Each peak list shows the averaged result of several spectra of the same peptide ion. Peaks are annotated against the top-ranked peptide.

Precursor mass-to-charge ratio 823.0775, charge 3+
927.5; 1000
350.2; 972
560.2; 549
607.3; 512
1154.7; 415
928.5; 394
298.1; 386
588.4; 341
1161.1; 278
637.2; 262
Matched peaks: b2 (350.2), y5 (588.4), b5 (607.3), y8 (927.5), y8 13C (928.5), y10 (1154.7), b20++ (1161.1)
Ranked matches:
#1 YWVSAFPAEFDLNPELAEQIK 90%
Modified residues: none
Chemical formula: C117H167N25O34
Cleavages seen: 6 of 20
Protein match: RAS guanyl-releasing protein 2 (Rasgrp2, P0C643)
Stretches of unproven order: Y1-W2, V3-A5, F6-D11, L12-N13, P14-L16, A17-I20

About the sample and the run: Source organism: Rattus norvegicus. Fragmentation type: CID. Low-resolution MS/MS; allow 0.5 m/z on fragment masses.